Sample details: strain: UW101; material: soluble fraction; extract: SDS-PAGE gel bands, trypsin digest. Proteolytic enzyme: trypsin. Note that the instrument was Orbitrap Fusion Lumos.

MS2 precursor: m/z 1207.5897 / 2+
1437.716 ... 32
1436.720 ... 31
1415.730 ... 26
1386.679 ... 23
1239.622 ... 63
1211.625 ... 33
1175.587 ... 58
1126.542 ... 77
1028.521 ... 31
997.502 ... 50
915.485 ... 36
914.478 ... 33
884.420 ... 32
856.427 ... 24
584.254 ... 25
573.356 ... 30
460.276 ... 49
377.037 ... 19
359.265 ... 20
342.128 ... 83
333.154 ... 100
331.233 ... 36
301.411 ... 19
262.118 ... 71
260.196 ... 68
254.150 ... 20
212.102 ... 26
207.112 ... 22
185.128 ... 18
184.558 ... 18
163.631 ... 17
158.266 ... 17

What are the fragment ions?
260.196: y2
331.233: y3
460.276: y4
573.356: y5
914.478: y8
1028.521: y9
262.118: b2
333.154: b3
884.420: b8
997.502: b9
1126.542: b10
1239.622: b11
1386.679: b12
856.427: a8
1175.587: precursor-64(2+)
185.128: int(AL)
212.102: int(NP)
342.128: int(PED)
584.254: int(PEDIE)
915.485: y8 13C

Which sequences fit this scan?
{"FNALSVDHLEIM(+15.99)NPEDIEALK": "99%"}

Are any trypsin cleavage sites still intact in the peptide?
No missed sites.

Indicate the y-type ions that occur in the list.
y2, y3, y4, y5, y8 and y9.